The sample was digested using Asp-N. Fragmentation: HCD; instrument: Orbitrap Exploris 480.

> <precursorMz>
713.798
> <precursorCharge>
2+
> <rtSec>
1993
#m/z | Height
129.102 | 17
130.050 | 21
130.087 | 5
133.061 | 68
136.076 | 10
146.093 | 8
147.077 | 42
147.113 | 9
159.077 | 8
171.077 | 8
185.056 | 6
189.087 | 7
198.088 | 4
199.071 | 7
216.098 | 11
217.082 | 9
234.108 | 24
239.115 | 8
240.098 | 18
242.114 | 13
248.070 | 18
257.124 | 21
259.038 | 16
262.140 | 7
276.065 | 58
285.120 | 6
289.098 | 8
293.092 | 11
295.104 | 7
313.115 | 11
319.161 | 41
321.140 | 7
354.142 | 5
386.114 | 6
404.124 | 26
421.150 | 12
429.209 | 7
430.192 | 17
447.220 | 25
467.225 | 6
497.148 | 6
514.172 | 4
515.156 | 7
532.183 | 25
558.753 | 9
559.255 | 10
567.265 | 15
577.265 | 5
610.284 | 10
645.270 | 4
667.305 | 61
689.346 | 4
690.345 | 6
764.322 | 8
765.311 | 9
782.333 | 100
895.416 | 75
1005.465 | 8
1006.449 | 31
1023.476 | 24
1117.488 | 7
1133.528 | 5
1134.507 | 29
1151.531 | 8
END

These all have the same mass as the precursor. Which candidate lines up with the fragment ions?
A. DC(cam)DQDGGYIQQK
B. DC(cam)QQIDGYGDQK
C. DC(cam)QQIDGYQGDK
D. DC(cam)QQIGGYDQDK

C, which is DC(cam)QQIDGYQGDK. b and y ions matched in the spectrum: 3 for A, 12 for B, 14 for C and 10 for D.

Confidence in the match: 99%
Identified fragments: 782.333 is y7 | 895.416 is y8 | 667.305 is y6 | 276.065 is b2 | 319.161 is y3 | 1006.449 is y9-NH3 | 1134.507 is y10-NH3 | 404.124 is b3 | 532.183 is b4 | 447.220 is y4 | 1023.476 is y9 | 257.124 is internal QQ | 248.070 is a2 | 129.102 is y1-H2O | 430.192 is y4-NH3 | 567.265 is y10-H2O++ | 610.284 is y5 | 136.076 is Imm-Y | 147.113 is y1 | 765.311 is y7-NH3 | 1151.531 is y10 | 289.098 is internal C(cam)Q | 764.322 is y7-H2O | 1005.465 is y9-H2O | 429.209 is y4-H2O | 262.140 is y2 | 515.156 is b4-NH3 | 386.114 is b3-H2O | 1133.528 is y10-H2O | 130.087 is y1-NH3 | 645.270 is b5 | 514.172 is b4-H2O